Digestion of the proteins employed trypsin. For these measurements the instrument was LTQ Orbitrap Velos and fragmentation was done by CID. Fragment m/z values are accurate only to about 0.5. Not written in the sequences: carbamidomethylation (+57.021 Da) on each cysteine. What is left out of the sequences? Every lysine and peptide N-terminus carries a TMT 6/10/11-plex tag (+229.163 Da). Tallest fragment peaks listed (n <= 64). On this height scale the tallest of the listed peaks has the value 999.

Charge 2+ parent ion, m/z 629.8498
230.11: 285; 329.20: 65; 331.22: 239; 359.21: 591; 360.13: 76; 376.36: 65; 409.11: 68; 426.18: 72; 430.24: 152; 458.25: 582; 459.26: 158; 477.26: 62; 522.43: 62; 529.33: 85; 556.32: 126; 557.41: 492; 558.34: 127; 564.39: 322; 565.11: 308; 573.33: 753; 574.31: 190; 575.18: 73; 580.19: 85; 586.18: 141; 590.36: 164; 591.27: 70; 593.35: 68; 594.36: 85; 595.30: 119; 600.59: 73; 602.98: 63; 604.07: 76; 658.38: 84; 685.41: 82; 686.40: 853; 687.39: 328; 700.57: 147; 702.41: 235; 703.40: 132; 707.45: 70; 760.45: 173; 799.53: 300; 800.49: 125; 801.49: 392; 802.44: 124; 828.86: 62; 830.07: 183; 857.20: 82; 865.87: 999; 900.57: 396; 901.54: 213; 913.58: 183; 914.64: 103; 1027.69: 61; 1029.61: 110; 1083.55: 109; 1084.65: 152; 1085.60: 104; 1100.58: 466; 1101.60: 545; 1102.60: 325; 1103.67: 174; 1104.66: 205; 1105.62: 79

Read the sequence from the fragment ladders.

With a charge of 2+, the precursor at m/z 629.8498 amounts to 1257.685 Da as a neutral molecule.

Here is the y series, read from the C-terminus and starting from water plus a proton (19.018):
y ion 573.33: +554.31 = residues not identified by this step
y ion 702.41: +129.08 = E
y ion 801.49: +99.08 = V
y ion 900.57: +99.08 = V
Going from the last y ion to the whole peptide (MH+): 358.12 = E with the terminal +229.16

b ladder, starting at 1.007 for a proton, read from the N-terminus:
b1 359.21: +358.20 = E with the terminal +229.16
b2 458.25: +99.04 = V
b3 557.41: +99.16 = V
b4 686.40: +128.99 = E
b5 799.53: +113.13 = L/I
b6 913.58: +114.05 = N
b7 1027.69: +114.11 = N
b8 1084.65: +56.96 = G
Gap between the last b ion and the whole peptide (MH+, less water): 156.03 = R

The peptide comes out as EVVELNNGR, calculated mass 1257.688 Da. The ladders do not distinguish L from I.

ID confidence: confident
Identified fragments:
* 329.20 = y3-NH3
* 331.22 = a1
* 359.21 = b1
* 360.13 = b1 13C
* 430.24 = a2
* 458.25 = b2
* 459.26 = b2 13C
* 529.33 = a3
* 556.32 = y5-NH3
* 557.41 = b3
* 558.34 = b3 13C
* 573.33 = y5
* 574.31 = y5 13C
* 685.41 = y6-NH3
* 686.40 = b4
* 687.39 = b4 13C
* 702.41 = y6
* 703.40 = y6 13C
* 799.53 = b5
* 800.49 = b5 13C
* 801.49 = y7
* 802.44 = y7 13C
* 900.57 = y8
* 901.54 = y8 13C
* 913.58 = b6
* 914.64 = b6 13C
* 1027.69 = b7
* 1084.65 = b8
* 1085.60 = b8 13C